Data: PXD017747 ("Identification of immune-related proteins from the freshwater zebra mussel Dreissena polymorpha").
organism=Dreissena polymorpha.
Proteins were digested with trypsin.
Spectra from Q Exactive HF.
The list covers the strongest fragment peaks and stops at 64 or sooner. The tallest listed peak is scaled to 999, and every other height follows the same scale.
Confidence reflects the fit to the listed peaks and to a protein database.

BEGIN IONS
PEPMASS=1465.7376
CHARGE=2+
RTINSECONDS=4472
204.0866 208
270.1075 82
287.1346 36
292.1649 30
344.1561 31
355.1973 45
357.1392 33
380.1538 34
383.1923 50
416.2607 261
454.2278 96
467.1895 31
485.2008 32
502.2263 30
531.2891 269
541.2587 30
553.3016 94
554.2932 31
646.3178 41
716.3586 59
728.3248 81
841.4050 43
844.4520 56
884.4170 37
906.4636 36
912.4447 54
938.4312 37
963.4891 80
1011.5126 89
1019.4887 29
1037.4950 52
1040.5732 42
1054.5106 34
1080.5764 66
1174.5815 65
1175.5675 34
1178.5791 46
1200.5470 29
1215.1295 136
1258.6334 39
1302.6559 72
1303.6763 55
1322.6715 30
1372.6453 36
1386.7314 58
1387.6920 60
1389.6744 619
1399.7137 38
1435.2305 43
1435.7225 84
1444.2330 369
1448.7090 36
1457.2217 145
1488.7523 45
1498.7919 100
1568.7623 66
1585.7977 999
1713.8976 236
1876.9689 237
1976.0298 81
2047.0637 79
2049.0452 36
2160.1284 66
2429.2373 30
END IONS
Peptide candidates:
1. DK[Carbamyl]GASPGDIAVYKPVPNSQGFLDDLQR	60%
2. [Carbamyl]-DKGASPGDIAVYKPVPNSQGFLDDLQR	30%
Protein: Vitellogenin domain-containing protein (DPMN_192633, A0A9D4BFA6)
Position in protein: 102-128
Species: Dreissena polymorpha
Precursor neutral mass: 2929.461 Da
Marked peaks (first sequence):
y3	416.26
y4	531.29
y5	646.32
y7	906.46
y8	963.49
y10	1178.58
y12	1389.67
y13	1488.75
y14	1585.80
y15	1713.90
y16	1876.97
y17	1976.03
y18	2047.06
y19	2160.13
y19(2+)	1080.58
y22	2429.24
y22(2+)	1215.13
y23(2+)	1258.63
y25(2+)	1322.67
b2	287.13
b3	344.16
b5	502.23
b9	884.42
b11	1054.51
y12-NH3	1372.65
y14-NH3	1568.76
y26-NH3(2+)	1399.71
b2-NH3	270.11
b5-NH3	485.20
b10-NH3	938.43
b11-NH3	1037.50
b12-NH3	1200.55
p-NH3(2+)	1457.22
YK internal	292.16
SPGD internal	357.14
PGDI internal	383.19
PGDIA internal	454.23
PGDIAV internal	553.30